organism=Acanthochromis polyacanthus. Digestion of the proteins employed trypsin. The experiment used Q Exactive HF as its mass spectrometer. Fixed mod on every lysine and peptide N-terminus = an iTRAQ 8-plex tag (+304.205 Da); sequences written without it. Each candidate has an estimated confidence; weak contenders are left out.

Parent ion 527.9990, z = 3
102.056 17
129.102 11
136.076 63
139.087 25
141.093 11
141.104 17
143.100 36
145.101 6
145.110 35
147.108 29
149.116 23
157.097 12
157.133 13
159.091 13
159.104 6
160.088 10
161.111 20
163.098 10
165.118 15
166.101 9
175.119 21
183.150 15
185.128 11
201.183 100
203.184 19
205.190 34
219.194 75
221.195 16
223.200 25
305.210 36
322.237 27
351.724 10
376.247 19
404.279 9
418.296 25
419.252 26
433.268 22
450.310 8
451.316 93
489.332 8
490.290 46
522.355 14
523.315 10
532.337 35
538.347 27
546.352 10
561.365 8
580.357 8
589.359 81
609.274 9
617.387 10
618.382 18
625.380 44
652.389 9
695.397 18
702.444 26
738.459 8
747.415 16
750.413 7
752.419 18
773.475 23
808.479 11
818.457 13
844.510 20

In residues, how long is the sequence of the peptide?
A total of 10 residues.

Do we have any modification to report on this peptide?
No, none.

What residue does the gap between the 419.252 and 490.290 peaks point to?
The difference is 71.038, which corresponds to alanine (A), residue mass 71.037.

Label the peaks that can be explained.
451.316 [y1 +K] | 538.347 [y2 +S] | 625.380 [y3 +S] | 738.459 [y4 +L] | 419.252 [b1 +N] | 490.290 [b2 +A] | 589.359 [b3 +V] | 702.444 [b4 +I] | 773.475 [b5 +A] | 844.510 [b6 +A] | 561.365 [a3] | 305.210 [cleaved tag]

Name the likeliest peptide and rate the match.
NAVIAALSSK
Assignment confidence: near certain, 99%

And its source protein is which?
Ubiquitin-conjugating enzyme E2 K (UBE2K, A0A3Q1G7H7), residues 177 to 186.

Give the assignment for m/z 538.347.
The peak at m/z 538.347 is y2: the last 2 residues (SK), charge 1+.

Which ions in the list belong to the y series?
y1, y2, y3 and y4.

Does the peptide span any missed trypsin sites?
There are none.